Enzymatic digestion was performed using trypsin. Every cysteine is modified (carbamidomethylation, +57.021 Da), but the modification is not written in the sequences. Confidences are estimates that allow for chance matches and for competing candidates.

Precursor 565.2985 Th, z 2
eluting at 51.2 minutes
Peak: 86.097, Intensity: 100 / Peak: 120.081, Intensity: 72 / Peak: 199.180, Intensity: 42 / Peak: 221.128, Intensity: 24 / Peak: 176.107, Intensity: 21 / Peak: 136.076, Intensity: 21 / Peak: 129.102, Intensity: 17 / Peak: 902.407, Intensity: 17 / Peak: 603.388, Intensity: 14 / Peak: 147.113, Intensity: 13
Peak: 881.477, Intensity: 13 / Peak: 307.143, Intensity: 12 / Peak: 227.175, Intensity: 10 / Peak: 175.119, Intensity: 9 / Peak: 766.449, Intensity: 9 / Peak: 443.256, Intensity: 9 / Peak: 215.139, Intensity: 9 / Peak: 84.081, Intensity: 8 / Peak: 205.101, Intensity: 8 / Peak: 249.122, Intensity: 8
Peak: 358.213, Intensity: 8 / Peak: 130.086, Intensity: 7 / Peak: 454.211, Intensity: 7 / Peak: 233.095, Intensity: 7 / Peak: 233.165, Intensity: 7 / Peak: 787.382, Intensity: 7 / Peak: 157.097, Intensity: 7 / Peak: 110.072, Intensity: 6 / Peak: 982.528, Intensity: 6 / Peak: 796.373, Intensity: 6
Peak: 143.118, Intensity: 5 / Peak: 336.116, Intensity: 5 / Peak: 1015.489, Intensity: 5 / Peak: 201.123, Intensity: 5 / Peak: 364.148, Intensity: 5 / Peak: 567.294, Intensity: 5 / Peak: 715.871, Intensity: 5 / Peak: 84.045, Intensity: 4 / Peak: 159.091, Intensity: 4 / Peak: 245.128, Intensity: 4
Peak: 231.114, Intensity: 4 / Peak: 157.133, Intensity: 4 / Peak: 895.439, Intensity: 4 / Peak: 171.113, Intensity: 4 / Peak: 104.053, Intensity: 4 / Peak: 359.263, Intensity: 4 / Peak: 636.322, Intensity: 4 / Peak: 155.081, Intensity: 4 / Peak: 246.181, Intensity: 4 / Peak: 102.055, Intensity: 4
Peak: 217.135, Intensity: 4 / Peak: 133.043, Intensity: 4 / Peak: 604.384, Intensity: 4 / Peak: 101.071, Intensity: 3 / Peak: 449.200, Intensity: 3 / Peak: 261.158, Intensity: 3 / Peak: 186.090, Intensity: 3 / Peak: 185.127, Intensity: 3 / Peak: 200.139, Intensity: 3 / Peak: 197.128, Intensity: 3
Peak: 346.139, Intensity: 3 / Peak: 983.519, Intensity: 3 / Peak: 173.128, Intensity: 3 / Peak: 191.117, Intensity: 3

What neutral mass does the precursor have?
1128.582 Da, found by subtracting 1.00728 from the m/z and multiplying the difference by 2.

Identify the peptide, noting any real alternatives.
FTDYPFLVK
Confidence: confident, 99%

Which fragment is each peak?
| m/z | ion |
|---|---|
| 84.081 | imm K-NH3 |
| 86.097 | imm L/I |
| 120.081 | imm F |
| 129.102 | y1-H2O |
| 130.086 | y1-NH3 |
| 136.076 | imm Y |
| 147.113 | y1 |
| 217.135 | int(PF-CO) |
| 221.128 | a2 |
| 231.114 | b2-H2O |
| 233.165 | int(FL-CO) |
| 245.128 | int(PF) |
| 246.181 | y2 |
| 249.122 | b2 |
| 261.158 | int(FL) |
| 346.139 | b3-H2O |
| 358.213 | int(PFL) |
| 359.263 | y3 |
| 364.148 | b3 |
| 603.388 | y5 |
| 766.449 | y6 |
| 881.477 | y7 |
| 982.528 | y8 |

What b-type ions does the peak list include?
b2 and b3.